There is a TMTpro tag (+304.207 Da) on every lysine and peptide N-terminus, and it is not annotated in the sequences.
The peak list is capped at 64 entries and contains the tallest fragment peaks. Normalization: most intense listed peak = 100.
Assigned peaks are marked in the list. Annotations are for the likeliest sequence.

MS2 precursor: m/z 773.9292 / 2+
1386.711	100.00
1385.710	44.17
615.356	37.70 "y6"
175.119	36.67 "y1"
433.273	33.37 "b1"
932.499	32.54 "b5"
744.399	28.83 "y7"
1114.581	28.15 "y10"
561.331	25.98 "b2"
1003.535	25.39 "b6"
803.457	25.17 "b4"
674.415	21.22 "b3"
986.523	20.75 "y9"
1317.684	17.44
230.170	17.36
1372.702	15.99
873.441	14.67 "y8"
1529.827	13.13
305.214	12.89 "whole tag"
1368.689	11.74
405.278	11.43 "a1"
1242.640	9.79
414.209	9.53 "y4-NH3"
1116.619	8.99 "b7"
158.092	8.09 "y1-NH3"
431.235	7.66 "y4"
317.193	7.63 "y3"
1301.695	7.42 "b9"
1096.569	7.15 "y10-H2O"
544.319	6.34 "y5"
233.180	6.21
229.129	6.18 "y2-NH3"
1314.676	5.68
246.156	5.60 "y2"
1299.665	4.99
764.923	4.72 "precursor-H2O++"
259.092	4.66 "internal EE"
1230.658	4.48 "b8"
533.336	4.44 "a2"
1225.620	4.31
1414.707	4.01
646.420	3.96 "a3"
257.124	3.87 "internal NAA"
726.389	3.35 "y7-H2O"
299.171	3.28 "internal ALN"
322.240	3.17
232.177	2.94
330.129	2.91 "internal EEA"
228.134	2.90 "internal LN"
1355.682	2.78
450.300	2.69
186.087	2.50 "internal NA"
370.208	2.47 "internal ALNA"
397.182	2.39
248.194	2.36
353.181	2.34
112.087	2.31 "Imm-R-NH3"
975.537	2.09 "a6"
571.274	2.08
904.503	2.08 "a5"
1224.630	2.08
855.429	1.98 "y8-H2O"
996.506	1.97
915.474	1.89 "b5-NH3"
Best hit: QQLEEALNAAR
How sure: 0.99
Could also be: none
Modifications: only the fixed ones; Elemental formula: C59[13C]7H112N18[15N]2O22; Error: +0.2 ppm; Intensity explained: 63%; Cleavages seen: 10 of 10; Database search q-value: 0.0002; Observed mass: 1545.844 Da; Residues the ladder does not order: none

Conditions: The sample is from Mus musculus. Recorded for this sample: strain: C57BL/6J; genotype: wild type; mixed in run: ages 6, 15, 24 and 30 months. Proteins were proteolysed with trypsin. Source instrument: Orbitrap Fusion Lumos.